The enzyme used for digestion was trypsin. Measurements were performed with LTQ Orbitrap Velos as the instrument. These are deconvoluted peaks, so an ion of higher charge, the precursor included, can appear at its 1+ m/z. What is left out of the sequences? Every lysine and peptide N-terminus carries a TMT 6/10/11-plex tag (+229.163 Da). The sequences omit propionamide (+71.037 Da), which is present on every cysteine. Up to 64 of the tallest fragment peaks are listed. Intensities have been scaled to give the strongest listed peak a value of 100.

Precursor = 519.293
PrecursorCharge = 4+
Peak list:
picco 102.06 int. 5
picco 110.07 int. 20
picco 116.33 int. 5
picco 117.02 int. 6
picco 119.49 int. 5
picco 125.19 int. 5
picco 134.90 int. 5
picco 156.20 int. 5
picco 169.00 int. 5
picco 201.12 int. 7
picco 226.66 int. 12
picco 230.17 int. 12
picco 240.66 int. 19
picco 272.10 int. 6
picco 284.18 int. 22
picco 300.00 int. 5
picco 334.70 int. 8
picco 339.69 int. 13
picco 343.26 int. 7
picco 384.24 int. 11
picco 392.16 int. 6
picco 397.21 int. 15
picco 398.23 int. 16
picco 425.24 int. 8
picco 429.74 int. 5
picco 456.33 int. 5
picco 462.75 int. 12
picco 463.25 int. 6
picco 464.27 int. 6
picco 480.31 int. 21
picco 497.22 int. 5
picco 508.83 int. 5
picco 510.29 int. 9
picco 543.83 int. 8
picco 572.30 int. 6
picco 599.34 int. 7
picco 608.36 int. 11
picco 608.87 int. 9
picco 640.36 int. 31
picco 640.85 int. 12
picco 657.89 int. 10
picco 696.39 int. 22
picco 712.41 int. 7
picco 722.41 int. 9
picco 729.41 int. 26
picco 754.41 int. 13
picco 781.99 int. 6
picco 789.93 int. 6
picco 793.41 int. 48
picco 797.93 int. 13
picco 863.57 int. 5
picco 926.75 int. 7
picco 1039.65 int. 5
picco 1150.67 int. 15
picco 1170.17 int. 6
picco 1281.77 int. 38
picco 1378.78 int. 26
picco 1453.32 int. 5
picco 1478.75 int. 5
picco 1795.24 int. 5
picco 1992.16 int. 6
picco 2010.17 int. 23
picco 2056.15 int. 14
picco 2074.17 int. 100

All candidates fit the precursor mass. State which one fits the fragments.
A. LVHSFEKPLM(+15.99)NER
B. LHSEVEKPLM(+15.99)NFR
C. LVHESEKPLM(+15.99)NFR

B; LHSEVEKPLM(+15.99)NFR. Matched b and y ions by option: 1 for A, 15 for B and 8 for C.

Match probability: 99%
Fragment matches:
p: 2074.17
y6: 793.41
b7: 1281.77
y8(2+): 640.36
y9: 1378.78
y6-64: 729.41
b4: 696.39
b3(2+): 284.18
b2: 480.31
imm H: 110.07
b2(2+): 240.66
b5(2+): 398.23
y6(2+): 397.21
y7: 1150.67
b4-18(2+): 339.69
y10(2+): 754.41
y11(2+): 797.93
b6(2+): 462.75
intact tag: 230.17
y8-64(2+): 608.36
b1: 343.26